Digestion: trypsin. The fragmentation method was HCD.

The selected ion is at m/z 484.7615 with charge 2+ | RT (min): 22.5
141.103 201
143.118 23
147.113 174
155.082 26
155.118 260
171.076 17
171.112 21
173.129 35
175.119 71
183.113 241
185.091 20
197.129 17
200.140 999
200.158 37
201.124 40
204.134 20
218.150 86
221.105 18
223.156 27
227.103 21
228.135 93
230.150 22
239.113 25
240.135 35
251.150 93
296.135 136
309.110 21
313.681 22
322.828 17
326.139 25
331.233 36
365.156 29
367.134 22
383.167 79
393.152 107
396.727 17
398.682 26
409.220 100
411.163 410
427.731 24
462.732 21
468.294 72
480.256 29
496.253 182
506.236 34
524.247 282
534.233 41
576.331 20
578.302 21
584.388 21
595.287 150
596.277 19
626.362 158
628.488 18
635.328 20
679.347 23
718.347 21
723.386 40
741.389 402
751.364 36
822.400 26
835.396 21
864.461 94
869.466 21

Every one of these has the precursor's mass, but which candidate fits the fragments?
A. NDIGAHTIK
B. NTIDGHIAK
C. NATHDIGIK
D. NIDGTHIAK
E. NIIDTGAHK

Option D. Count the b and y ions that match: 4 for A, 6 for B, 2 for C, 8 for D and 4 for E.

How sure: firm, 99%
Fragment ions: 147.113 is y(1), 200.140 is a(2), 201.124 is y(2)-NH3, 218.150 is y(2), 221.105 is internal-TH-H2O, 223.156 is internal-HI-CO, 228.135 is b(2), 239.113 is internal-TH, 251.150 is internal-HI, 296.135 is internal-GTH, 313.681 is y(6)++, 331.233 is y(3), 409.220 is internal-GTHI, 411.163 is internal-DGTH, 468.294 is y(4), 626.362 is y(6), 723.386 is y(7)-H2O, 741.389 is y(7)